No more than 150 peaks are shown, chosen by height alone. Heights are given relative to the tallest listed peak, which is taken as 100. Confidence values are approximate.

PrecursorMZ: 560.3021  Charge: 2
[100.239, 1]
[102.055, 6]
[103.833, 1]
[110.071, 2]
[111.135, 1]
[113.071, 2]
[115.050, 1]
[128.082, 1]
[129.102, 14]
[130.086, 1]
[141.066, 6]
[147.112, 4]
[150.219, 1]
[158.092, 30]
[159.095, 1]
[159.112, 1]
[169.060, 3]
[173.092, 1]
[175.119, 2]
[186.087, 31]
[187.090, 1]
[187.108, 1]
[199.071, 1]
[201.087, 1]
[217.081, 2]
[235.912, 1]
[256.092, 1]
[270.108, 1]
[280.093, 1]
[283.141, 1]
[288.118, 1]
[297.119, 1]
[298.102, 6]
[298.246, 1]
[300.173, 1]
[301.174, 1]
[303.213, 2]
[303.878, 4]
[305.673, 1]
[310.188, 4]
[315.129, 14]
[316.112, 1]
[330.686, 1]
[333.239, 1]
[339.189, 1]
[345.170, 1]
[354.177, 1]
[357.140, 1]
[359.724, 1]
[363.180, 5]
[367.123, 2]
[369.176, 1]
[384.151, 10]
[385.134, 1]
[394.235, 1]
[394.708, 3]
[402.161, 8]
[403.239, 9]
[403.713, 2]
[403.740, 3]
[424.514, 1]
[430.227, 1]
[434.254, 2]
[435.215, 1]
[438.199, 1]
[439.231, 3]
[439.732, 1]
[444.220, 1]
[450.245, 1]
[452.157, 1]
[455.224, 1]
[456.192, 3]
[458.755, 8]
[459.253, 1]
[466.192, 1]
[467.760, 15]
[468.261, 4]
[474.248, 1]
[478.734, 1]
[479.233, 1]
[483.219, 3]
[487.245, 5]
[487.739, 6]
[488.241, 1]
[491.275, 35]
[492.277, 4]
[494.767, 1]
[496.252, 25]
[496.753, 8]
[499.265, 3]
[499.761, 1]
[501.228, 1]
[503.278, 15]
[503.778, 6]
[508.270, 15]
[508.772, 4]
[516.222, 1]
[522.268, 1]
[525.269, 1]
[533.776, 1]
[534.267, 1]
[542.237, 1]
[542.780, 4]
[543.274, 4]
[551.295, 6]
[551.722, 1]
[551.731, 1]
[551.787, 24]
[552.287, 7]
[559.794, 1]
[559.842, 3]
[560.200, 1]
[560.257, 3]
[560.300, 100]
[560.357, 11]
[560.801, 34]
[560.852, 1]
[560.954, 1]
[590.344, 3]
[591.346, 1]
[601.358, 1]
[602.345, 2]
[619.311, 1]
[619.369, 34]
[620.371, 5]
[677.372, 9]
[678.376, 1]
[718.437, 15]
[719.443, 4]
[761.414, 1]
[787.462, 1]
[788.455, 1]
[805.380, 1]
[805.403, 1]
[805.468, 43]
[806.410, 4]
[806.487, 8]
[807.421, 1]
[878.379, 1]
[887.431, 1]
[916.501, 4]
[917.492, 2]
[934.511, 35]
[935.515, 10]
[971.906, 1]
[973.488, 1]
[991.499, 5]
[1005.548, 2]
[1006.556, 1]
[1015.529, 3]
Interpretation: NAESVKGMRK
Estimated confidence: high
Other candidates: -
Modified residues: none | Formula: C45H82N16O15S | Intensity explained: 75% | Backbone bonds with an ion: 9 of 9 | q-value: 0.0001 | Measured neutral mass: 1118.590 Da
Fragment annotation:
imm. E 102.06
y1-H2O 129.10
y1-NH3 130.09
y1 147.11
a2 158.09
a2 13C 159.10
int SV-CO 159.11
b2-NH3 169.06
int AE-CO 173.09
b2 186.09
b2 13C 187.09
int SV 187.11
int ES-H2O 199.07
int AE 201.09
int ES 217.08
int AES-H2O 270.11
int AES 288.12
b3-H2O 297.12
b3-NH3 298.10
y2 303.21
y5²⁺ 310.19
b3 315.13
int GMR 345.17
y6²⁺ 359.72
b4-H2O 384.15
b4-NH3 385.13
y7-H2O²⁺ 394.24
b4 402.16
y7²⁺ 403.24
y7²⁺ 13C 403.74
y3 434.25
y8-H2O²⁺ 458.76
y8-H2O²⁺ 13C 459.25
y8²⁺ 467.76
y8²⁺ 13C 468.26
y4-NH3 474.25
b9-NH3²⁺ 478.73
b9-NH3²⁺ 13C 479.23
b5-H2O 483.22
b9²⁺ 487.25
y4 491.28
y4 13C 492.28
y9-NH3²⁺ 494.77
b5 501.23
y9²⁺ 503.28
y9²⁺ 13C 503.78
prec-H2O²⁺ 551.30
prec-NH3²⁺ 551.79
prec-NH3²⁺ 13C 552.29
prec²⁺ 560.30
prec²⁺ 13C 560.80
y5-NH3 602.35
y5 619.37
y5 13C 620.37
y6 718.44
y6 13C 719.44
y7-H2O 787.46
y7 805.47
y8-H2O 916.50
y8-NH3 917.49
y8 934.51
y8 13C 935.52
b9 973.49
y9 1005.55
y9 13C 1006.56

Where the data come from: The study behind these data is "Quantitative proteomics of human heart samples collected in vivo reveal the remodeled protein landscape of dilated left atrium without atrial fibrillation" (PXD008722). Organism(s): Homo sapiens. Sample conditions: material: right atrium biopsy; clinical group: mitral valve regurgitation; fraction: 4. The protease used was trypsin. Mass spectrometer Q Exactive, fragmentation HCD.